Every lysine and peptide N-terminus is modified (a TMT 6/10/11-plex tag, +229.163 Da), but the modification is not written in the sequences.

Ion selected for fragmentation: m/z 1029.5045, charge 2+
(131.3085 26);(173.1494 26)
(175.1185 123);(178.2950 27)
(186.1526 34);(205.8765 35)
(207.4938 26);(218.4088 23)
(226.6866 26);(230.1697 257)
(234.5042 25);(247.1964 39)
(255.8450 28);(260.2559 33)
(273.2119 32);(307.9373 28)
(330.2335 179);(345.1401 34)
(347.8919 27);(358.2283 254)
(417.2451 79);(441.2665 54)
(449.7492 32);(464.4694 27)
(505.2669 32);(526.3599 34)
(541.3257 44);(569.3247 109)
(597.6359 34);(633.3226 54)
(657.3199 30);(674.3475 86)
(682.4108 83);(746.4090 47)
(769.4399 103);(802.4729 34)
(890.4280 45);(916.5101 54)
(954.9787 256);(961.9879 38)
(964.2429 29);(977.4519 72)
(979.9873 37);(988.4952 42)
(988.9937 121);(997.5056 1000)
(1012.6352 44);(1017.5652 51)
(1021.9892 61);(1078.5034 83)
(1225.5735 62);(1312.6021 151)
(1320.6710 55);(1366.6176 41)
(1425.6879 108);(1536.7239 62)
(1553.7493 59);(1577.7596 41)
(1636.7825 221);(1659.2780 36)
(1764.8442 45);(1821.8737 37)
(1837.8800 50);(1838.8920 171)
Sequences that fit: {"QM[Oxidation]QLSFTSSEQELER": 0.99}
Modifications: oxidation on M2; Formula: C83[13C]4H141N22[15N]O32S; Theoretical neutral mass: 2056.9938 Da; Bond coverage: 11 of 14; Stretches of unproven order: S9-E10, Q11-E12, L13-E14
Fragment matches:
175.1185	y(1)
417.2451	y(3)
674.3475	y(5)
890.4280	y(7)
977.4519	y(8)
1078.5034	y(9)
1225.5735	y(10)
1312.6021	y(11)
1425.6879	y(12)
1553.7493	y(13)
358.2283	b(1)
505.2669	b(2)
633.3226	b(3)
746.4090	b(4)
657.3199	y(5)-17
1536.7239	y(13)-17
1636.7825	y(14)-64
441.2665	b(2)-64
569.3247	b(3)-64
682.4108	b(4)-64
769.4399	b(5)-64
916.5101	b(6)-64
1320.6710	b(10)-64
1577.7596	b(12)-64
330.2335	a(1)
997.5056	p-64^2
345.1401	internal SEQ
230.1697	tag ion

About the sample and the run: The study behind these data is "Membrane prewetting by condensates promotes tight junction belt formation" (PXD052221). The sample derives from Canis lupus familiaris. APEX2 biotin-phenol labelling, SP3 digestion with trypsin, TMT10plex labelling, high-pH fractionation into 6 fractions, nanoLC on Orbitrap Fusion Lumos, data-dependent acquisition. Sample details: strain: MDCK-II. Digestion of the proteins employed trypsin. Acquired on Orbitrap Fusion Lumos.